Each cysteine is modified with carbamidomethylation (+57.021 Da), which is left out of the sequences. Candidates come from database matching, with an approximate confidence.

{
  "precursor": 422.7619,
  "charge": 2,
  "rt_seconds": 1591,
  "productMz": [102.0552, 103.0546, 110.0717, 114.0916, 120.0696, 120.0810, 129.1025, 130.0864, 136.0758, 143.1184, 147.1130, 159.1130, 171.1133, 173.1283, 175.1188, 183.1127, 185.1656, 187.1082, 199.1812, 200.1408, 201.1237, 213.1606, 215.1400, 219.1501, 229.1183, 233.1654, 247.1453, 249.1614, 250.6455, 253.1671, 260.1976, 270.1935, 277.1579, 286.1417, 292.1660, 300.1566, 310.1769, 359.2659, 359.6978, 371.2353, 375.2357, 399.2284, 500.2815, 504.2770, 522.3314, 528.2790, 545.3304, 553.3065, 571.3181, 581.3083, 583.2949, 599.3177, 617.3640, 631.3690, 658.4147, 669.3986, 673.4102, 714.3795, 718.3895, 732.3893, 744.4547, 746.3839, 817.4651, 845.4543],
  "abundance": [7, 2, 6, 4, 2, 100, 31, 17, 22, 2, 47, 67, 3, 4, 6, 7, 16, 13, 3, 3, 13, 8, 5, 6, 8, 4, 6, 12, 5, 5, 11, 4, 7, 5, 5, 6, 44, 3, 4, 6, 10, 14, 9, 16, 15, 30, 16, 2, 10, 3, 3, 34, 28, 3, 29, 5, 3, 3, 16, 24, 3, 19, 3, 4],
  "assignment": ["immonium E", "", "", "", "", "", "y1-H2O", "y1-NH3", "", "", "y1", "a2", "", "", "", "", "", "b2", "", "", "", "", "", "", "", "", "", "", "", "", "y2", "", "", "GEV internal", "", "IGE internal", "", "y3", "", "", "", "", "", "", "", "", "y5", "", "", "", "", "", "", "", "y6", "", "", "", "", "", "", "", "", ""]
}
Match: SVIGEVIK
ID confidence: 98%
Modifications: none
Calculated mass: 843.5066 Da
Precursor error: +3.2 ppm
Backbone bonds with an ion: 5 of 7
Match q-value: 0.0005
Neutral mass: 843.509 Da
Residues whose order the peaks leave open: S1-V2, G4-E5

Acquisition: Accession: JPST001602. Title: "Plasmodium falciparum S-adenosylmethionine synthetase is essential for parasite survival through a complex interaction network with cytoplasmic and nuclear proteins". enzyme=trypsin. The technique used to fragment the peptides was HCD.